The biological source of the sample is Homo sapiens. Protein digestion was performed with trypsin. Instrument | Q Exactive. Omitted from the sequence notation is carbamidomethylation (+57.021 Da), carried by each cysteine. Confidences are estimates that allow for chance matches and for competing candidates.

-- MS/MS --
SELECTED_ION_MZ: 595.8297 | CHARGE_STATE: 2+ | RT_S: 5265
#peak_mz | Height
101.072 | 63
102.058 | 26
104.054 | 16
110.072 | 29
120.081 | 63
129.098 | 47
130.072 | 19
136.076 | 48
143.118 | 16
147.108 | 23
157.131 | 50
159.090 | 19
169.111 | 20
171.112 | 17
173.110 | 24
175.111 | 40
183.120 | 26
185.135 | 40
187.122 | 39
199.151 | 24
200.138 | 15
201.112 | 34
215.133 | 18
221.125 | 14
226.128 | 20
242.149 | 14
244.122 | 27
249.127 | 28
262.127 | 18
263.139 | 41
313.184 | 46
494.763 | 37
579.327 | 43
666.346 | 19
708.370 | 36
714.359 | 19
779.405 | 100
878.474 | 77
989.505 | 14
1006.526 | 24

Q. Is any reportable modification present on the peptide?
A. The answer is no.

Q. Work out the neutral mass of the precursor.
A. Mass (neutral) 1189.645 Da, computed as (m/z − 1.00728) × 2.

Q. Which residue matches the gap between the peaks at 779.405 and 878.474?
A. Taking the difference yields 99.069, in agreement with valine (V), residue mass 99.068.

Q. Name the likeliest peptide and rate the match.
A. ALQVAEGFISR (0.99)

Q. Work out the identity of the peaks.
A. [(101.07, "imm. Q"), (120.08, "imm. F"), (157.13, "a2+"), (313.18, "b3+"), (494.76, "y9-H2O++"), (579.33, "y5+"), (708.37, "y6+"), (779.41, "y7+"), (878.47, "y8+"), (989.51, "y9-NH3+"), (1006.53, "y9+")]

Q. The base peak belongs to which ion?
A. The ion y7+ accounts for m/z 779.405: the last 7 residues (AEGFISR), charge 1+.